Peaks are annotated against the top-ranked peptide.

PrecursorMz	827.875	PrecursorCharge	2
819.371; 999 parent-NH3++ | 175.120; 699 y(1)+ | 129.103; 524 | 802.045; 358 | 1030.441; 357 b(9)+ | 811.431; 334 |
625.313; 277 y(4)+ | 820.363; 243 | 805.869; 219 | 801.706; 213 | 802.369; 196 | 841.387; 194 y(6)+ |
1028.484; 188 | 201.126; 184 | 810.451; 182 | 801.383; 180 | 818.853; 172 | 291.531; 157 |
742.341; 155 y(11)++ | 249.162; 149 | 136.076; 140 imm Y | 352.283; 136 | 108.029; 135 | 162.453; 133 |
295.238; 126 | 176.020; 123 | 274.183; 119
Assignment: NGGRENWSEWTYR
Estimated probability: 90%
Modified residues: none | Formula: C72H99N23O23 | Calculated monoisotopic mass: 1653.7284 Da | Bond coverage: 4 of 12 | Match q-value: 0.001 | Protein match: Hsp20/alpha crystallin family (DEACI_1745, A0A8S0X6J1) | Location: 24-36 | Protein's organism: Acididesulfobacillus acetoxydans | Neutral mass: 1653.735 Da | Residues whose order the peaks leave open: N1-G2, G3-W7, S8-E9, W10-Y12

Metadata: Source species: Acididesulfobacillus acetoxydans. Experimental condition: strain: DSM 29876; material: cells; medium: anoxic basal medium with glycerol and yeast extract; time: mid-exponential phase; treatment: nitrate as electron acceptor (20 mM nitrate). The peptides come from proteins digested with trypsin. Acquired on Orbitrap Exploris 480 with HCD.